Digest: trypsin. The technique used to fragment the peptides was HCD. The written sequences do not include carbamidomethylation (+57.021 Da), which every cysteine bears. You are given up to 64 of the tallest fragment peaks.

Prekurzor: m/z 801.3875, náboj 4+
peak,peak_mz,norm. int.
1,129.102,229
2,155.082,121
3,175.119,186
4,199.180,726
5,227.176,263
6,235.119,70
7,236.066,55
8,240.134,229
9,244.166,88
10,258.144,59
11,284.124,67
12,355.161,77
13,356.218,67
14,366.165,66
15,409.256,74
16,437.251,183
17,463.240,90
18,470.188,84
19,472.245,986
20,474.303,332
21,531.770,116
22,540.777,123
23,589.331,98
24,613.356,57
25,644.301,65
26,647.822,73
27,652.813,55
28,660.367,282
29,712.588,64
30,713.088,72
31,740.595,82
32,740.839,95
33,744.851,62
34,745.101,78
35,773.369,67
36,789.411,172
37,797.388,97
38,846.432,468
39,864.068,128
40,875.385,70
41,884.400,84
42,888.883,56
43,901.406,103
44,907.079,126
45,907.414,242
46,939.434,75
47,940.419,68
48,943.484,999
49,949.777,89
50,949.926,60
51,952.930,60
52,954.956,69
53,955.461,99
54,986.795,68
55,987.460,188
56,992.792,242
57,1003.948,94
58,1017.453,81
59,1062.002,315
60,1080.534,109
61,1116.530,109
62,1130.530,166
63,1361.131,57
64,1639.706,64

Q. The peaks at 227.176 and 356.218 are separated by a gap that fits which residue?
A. A gap of 129.042 fits glutamate (E), residue mass 129.043.

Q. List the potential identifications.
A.
1) LIEKECLEKESRDYDVDHPGEADSVLR	firm

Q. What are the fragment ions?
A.
  175.119 y1 +R
  474.303 y4 +SVL
  589.331 y5 +D
  660.367 y6 +A
  789.411 y7 +E
  846.432 y8 +G
  943.484 y9 +P
  472.245 y9^2
  1080.534 y10 +H
  540.777 y10^2
  647.822 y12^2 +VD
  644.301 y17^3
  864.068 y22^3
  907.079 y23^3 +E
  949.777 y24^3 +K
  712.588 y24^4
  992.792 y25^3 +E
  744.851 y25^4
  227.176 b2 +LI
  356.218 b3 +E
  613.356 b5 +KE
  954.956 b15^2
  1062.002 b17^2 +VD
  1130.530 b18^2 +H
  939.434 b24^3
  463.240 y9-H2O^2
  531.770 y10-H2O^2
  199.180 a2
  155.082 int. PG
  235.119 int. HP
  240.134 int. EK-H2O
  258.144 int. EK
  284.124 int. PGE
  355.161 int. PGEA
  470.188 int. PGEAD
  745.101 y25^4 isotope
  907.414 y23^3 isotope
  955.461 b15^2 isotope